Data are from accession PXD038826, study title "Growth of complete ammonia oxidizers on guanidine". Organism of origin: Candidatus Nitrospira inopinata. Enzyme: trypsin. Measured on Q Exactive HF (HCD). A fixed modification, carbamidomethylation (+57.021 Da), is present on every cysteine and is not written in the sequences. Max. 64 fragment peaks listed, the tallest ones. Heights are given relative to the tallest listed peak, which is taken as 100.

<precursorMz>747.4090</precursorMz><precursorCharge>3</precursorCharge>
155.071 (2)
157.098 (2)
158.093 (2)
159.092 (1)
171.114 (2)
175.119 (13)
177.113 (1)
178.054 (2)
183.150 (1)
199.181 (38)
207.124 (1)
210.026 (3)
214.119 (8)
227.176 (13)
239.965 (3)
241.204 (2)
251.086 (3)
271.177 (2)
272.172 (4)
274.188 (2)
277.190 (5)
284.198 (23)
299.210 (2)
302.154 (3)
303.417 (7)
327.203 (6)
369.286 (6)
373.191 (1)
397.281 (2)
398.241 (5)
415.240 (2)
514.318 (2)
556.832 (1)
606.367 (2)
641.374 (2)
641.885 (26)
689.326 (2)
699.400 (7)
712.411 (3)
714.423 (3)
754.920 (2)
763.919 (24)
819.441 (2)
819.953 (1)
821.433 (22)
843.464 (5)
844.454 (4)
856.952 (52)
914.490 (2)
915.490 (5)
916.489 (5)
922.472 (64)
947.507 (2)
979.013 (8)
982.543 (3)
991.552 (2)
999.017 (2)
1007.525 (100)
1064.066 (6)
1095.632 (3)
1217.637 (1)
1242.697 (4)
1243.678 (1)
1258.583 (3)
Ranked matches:
1. LIGLMADEDAVIREAAAGAVVR - almost certain
Mods: none
Calculated mass: 2239.1995 Da
Precursor mass error: +2.6 ppm
Matched intensity: 84%
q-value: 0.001
Observed mass: 2239.205 Da
Order not fixed by the main ion series: I12-R13, A15-V20
What each peak is: y1 (175.119), y2 (274.188), y8 (714.423), y9 (843.464), y11++ (556.832), y12++ (606.367), y13++ (641.885), y14++ (699.400), y15++ (763.919), y16++ (821.433), y17++ (856.952), y18++ (922.472), y19++ (979.013), y20++ (1007.525), y21++ (1064.066), b2 (227.176), b3 (284.198), b4 (397.281), y1-NH3 (158.093), y10-NH3 (982.543), y11-NH3 (1095.632), y15-H2O++ (754.920), y20-NH3++ (999.017), a2 (199.181), a4 (369.286), IG internal (171.114), AAA internal (214.119), GLM internal (302.154), GAVV internal (327.203), GLMA internal (373.191), IGLM internal (415.240)